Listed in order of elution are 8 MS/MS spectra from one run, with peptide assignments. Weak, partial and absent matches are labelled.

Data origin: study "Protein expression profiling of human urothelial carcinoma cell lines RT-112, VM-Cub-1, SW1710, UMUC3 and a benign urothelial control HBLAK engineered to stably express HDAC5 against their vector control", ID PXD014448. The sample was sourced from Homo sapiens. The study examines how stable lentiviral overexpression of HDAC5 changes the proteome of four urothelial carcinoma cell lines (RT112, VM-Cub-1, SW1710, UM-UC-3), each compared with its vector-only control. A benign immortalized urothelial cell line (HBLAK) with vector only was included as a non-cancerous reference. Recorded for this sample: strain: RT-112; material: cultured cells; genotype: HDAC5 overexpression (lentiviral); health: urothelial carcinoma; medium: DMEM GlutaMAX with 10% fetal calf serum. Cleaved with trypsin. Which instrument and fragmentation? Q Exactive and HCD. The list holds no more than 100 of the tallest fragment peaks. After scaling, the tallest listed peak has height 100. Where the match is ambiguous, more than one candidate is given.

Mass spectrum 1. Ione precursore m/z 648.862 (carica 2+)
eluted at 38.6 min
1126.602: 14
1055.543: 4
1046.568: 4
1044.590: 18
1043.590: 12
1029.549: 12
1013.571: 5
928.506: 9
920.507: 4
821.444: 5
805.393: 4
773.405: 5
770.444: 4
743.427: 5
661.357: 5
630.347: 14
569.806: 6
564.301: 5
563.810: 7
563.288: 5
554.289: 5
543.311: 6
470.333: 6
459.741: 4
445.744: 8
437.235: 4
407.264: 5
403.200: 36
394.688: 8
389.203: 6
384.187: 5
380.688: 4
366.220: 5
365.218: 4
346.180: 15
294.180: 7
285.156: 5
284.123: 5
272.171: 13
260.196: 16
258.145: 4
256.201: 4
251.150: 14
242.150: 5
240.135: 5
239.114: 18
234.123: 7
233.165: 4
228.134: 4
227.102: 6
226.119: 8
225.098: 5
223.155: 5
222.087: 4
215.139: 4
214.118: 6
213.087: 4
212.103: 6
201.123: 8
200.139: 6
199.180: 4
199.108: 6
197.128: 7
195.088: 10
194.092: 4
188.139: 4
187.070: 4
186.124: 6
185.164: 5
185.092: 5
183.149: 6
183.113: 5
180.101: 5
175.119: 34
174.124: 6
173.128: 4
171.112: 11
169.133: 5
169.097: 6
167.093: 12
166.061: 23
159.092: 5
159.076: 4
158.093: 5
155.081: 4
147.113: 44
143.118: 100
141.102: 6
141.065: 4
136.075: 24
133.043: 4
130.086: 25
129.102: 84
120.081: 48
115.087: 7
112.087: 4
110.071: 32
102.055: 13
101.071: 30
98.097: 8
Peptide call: [Carbamidomethyl]-LPTGQISGPEIK (0.90)
Explained intensity: 39%
Labelled peaks: 143.118 a1; 129.102 y1-H2O; 147.113 y1; 101.071 Q immonium; 130.086 y1-NH3; 260.196 y2; 630.347 y6; 1126.602 y11; 102.055 E immonium; 1029.549 y10; 171.112 b1; 928.506 y9; 563.810 y11++; 543.311 y5; 284.123 GPE internal; 384.187 PTGQ internal; 743.427 y7; 554.289 b5; 240.135 ISG-H2O internal; 258.145 ISG internal

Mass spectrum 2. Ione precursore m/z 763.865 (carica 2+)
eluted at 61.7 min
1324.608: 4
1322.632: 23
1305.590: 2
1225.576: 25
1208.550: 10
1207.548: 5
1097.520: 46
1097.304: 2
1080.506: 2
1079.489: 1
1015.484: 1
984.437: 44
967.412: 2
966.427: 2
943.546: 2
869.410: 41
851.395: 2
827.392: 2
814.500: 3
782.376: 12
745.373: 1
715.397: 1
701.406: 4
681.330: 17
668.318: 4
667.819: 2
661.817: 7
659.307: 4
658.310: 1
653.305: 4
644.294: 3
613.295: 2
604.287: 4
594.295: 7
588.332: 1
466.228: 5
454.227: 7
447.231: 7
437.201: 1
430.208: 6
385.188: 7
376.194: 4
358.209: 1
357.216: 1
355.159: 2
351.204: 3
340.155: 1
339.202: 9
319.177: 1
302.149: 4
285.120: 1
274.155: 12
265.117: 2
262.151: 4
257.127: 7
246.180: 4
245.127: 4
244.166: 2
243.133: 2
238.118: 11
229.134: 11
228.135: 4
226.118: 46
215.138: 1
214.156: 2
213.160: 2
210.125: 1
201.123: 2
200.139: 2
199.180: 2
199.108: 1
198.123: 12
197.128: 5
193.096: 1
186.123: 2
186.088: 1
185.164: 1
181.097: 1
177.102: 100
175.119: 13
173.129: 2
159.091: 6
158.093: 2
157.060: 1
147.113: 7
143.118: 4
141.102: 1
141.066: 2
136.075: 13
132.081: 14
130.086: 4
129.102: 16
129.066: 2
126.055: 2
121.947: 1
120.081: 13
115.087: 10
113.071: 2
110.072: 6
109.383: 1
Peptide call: [Carbamidomethyl]-FPQLDSTSFANSR (0.75)
Labelled peaks: 177.102 a1; 226.118 PQ internal; 1097.520 y10; 984.437 y9; 869.410 y8; 1225.576 y11; 1322.632 y12; 681.330 y6; 120.081 F immonium; 175.119 y1; 782.376 y7; 274.155 a2; 198.123 PQ-CO internal; 1208.550 y11-NH3; 339.202 PQL internal; 594.295 y5; 454.227 PQLD internal; 661.817 y12++; 447.231 y4; 430.208 b3; 653.305 y12-NH3++; 376.194 y3; 604.287 y11-H2O++; 302.149 b2; 245.127 y2-NH3; 262.151 y2; 967.412 y9-NH3; 966.427 y9-H2O; 613.295 y11++; 1080.506 b9; 158.093 y1-NH3; 851.395 y8-H2O; 186.088 AN internal

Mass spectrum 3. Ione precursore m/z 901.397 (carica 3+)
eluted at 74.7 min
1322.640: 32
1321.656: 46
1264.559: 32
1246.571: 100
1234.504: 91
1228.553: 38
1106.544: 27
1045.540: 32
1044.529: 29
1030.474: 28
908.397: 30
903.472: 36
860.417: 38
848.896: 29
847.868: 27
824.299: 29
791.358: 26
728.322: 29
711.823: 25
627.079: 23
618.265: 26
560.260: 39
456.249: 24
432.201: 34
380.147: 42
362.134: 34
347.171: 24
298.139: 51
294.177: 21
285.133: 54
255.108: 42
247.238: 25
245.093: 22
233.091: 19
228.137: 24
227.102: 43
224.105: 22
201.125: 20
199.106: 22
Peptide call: FHFQGPC[Carbamidomethyl]GTTLPEALAC[Carbamidomethyl]HENETVS (0.35)
Labelled peaks: 1246.571 b11; 285.133 b2; 298.139 PEA internal; 560.260 b4; 1228.553 b11-H2O; 432.201 b3; 728.322 b13-NH3++

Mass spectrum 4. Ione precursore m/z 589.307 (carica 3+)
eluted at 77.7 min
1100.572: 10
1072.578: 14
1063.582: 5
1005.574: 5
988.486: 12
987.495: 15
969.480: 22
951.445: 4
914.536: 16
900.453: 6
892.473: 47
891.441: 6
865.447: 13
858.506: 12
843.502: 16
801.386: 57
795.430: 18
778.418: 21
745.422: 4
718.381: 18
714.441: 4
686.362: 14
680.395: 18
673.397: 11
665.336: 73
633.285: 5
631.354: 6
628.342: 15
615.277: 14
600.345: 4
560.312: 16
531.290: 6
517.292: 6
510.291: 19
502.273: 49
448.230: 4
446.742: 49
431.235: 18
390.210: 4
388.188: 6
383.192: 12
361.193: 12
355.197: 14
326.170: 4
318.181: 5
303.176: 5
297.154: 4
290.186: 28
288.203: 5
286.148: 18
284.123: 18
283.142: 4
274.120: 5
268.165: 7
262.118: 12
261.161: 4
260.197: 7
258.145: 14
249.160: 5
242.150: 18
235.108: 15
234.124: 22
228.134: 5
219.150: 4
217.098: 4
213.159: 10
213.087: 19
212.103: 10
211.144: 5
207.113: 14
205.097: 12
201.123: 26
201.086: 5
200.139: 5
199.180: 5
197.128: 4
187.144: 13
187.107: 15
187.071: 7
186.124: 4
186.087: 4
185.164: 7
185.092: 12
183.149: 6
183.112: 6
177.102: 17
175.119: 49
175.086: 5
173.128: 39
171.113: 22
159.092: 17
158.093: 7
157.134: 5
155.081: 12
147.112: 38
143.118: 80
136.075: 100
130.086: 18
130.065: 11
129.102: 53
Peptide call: SGGHTPKALPGPGGSM[Oxidation]GLK selected as M+1 (0.20); else SGGHTPKLAPGPGGSM[Oxidation]GLK selected as M+1 (0.05)
Labelled peaks for the leading candidate: 665.336 b7; 801.386 y9-H2O; 129.102 y1-H2O; 502.273 b11++; 147.112 y1; 130.086 y1-NH3; 1100.572 b12; 260.197 y2

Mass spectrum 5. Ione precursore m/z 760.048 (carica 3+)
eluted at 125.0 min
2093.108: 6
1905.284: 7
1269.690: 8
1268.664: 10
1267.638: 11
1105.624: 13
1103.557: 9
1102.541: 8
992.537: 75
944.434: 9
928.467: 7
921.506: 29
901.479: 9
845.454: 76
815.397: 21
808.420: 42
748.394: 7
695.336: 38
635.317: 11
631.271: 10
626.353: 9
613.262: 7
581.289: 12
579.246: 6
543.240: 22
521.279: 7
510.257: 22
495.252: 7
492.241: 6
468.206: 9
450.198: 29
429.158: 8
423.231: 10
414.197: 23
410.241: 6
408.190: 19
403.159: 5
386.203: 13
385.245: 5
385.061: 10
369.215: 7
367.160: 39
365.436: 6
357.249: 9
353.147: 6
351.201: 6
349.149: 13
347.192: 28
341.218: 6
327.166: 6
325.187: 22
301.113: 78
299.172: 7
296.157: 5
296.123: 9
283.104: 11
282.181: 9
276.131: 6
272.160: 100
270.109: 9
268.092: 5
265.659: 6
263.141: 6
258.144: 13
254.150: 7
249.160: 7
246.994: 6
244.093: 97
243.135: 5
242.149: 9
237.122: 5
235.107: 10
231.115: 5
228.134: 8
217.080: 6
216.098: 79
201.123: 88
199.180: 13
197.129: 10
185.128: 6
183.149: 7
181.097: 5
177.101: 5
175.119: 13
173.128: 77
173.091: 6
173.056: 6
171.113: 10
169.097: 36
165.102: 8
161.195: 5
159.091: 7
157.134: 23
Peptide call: [Carbamidomethyl]-DAGIEPGPDTYLALLNAYAEK (0.90)
Explained intensity: 44%
Labelled peaks: 244.093 b2; 216.098 a2; 301.113 b3; 992.537 y9; 808.420 y7; 367.160 PGPD internal; 695.336 y6; 921.506 y8; 347.192 y3; 414.197 b4; 510.257 y4; 543.240 b5; 1105.624 y10; 349.149 NAY internal; 386.203 a4; 258.144 y2-H2O; 581.289 y5; 283.104 b3-H2O; 631.271 PGPDTY internal; 270.109 GPD internal; 468.206 PGPDT internal; 242.149 AGI internal; 299.172 LNA internal; 341.218 LLN internal; 492.241 y4-H2O; 173.056 b1

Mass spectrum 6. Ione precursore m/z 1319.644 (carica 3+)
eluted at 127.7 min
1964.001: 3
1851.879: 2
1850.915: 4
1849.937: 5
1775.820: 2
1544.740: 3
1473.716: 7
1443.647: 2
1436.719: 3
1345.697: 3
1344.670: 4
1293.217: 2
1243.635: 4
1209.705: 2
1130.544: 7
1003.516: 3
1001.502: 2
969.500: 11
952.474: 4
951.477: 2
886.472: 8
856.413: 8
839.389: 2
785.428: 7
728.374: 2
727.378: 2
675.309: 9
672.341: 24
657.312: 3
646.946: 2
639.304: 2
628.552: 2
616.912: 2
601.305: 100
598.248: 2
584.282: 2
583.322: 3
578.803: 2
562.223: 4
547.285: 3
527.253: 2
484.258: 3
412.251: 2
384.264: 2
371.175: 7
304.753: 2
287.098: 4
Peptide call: IENATQAQLPC[Carbamidomethyl]LLVAGSGGAADC[Carbamidomethyl]LAETLEDTLAPGSGGAR selected as M+2 (0.90)
Explained intensity: 74%
Labelled peaks: 601.305 y7; 672.341 y8; 969.500 b9; 856.413 b8; 886.472 y10; 1473.716 y15; 371.175 LPC[Carbamidomethyl] internal; 1130.544 y12; 785.428 y9; 952.474 b9-NH3; 1344.670 y14; 1243.635 y13; 1544.740 y16; 583.322 PC[Carbamidomethyl]LLV internal; 484.258 LPC[Carbamidomethyl]L internal; 657.312 b6; 584.282 y7-NH3; 1001.502 y11; 951.477 b9-H2O; 639.304 b6-H2O; 839.389 b8-NH3

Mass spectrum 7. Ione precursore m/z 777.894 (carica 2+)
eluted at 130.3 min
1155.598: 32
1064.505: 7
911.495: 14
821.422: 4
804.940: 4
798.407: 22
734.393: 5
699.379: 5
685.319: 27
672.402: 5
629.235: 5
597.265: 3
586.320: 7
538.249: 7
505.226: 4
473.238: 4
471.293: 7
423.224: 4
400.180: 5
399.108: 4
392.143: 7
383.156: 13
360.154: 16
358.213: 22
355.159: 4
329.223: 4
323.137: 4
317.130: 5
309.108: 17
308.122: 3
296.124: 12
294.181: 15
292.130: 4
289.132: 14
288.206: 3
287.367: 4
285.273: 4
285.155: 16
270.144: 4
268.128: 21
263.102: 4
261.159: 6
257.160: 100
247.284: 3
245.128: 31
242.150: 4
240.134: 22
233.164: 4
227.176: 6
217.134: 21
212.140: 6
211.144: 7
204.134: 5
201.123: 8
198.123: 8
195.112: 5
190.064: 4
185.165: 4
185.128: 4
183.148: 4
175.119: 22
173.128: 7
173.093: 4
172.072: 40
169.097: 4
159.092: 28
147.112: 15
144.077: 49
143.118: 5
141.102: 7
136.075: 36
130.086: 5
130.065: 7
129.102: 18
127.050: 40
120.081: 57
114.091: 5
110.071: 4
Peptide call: [Carbamidomethyl]-NLDPFLLFDEFK (0.80)
Labelled peaks: 257.160 a2; 120.081 F immonium; 144.077 a1; 172.072 b1; 1155.598 y9; 245.128 PF internal; 685.319 y5; 358.213 PFL internal; 798.407 y6; 268.128 b2-NH3; 217.134 PF-CO internal; 129.102 y1-H2O; 360.154 DPF internal; 285.155 b2; 294.181 y2; 147.112 y1; 911.495 y7; 383.156 b3-NH3; 392.143 FDE internal; 471.293 PFLL internal; 538.249 y4; 261.159 FL internal; 227.176 LL internal; 130.086 y1-NH3; 400.180 b3; 505.226 LFDE internal; 423.224 y3; 263.102 FD internal; 233.164 FL-CO internal; 473.238 LDPF internal

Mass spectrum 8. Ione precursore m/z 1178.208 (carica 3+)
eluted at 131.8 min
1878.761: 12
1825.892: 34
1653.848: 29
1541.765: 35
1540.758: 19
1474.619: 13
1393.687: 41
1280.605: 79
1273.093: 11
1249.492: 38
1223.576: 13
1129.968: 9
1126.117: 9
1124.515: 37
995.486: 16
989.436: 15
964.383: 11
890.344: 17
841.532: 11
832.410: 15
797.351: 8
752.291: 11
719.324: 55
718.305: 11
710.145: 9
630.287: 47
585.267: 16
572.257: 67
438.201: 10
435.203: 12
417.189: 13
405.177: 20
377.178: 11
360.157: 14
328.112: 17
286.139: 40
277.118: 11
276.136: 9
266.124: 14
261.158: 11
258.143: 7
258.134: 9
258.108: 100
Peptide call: AGEFPQPDFPDDYNLGDIFLGVEYIFHQC[Carbamidomethyl]K selected as M+1 (0.60); else AGEFPQPDFPDDYN[Deamidated]LGDIFLGVEYIFHQC[Carbamidomethyl]K (0.35)
Labelled peaks for the leading candidate: 258.108 b3; 1280.605 y10; 572.257 y4; 719.324 y5; 630.287 b6; 1393.687 y11; 286.139 LGD internal; 1124.515 y8; 1541.765 y12 13C; 1825.892 y15; 1653.848 y13; 405.177 b4; 1540.758 y12; 328.112 PDD internal; 995.486 y7; 585.267 PQPDF internal; 832.410 y6; 989.436 b9; 360.157 PDF internal; 266.124 HQ internal; 417.189 y3-H2O; 1223.576 y9; 1878.761 b17; 435.203 y3; 718.305 PDDYNL internal; 277.118 EF internal; 377.178 a4; 261.158 IF internal; 438.201 PQPD internal